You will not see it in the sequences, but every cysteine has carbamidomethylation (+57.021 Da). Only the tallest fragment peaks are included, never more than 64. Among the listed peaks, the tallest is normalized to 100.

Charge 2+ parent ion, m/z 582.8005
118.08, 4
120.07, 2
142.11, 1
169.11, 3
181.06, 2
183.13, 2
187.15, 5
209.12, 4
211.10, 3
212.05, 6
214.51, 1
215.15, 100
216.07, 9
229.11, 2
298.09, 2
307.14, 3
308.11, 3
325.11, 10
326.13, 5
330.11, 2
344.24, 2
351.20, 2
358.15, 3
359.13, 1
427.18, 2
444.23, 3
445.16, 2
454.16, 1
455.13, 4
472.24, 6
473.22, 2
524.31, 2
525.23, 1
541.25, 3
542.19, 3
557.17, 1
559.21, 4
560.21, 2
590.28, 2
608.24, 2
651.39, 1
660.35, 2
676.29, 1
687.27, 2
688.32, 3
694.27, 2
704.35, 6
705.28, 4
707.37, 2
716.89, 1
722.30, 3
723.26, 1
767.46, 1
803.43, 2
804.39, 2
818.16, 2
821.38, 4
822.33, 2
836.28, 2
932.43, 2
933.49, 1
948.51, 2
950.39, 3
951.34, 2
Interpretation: NPLFSYVEPV
Probability correct: 0.99
Modifications: none
Mass error: +0.1 ppm
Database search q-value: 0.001
Specificity: one end was not made by the enzyme
Order not fixed by the main ion series: N1-P2
Fragment matches:
- y2, 215.15
- b3, 325.11
- b4, 472.24
- b6-H2O, 704.35
- b2, 212.05
- y1, 118.08
- b4-NH3, 455.13
- b7, 821.38
- b5, 559.21
- b5-H2O, 541.25
- b6, 722.30
- b8, 950.39
- b3-NH3, 308.11
- b3-H2O, 307.14
- a4, 444.23
- b8 isotope, 951.34
- b4 isotope, 473.22
- b7-NH3, 804.39
- a6, 694.27
- b5 isotope, 560.21
- b6 isotope, 723.26

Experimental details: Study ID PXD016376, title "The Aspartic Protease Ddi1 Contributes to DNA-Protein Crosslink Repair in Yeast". Derived from Saccharomyces cerevisiae. Sample details: material: chromatin fraction. The protease here was trypsin. The measurements used Orbitrap Fusion as the mass spectrometer and HCD for fragmentation. Fragments were measured at unit resolution, so match them within 0.5 m/z.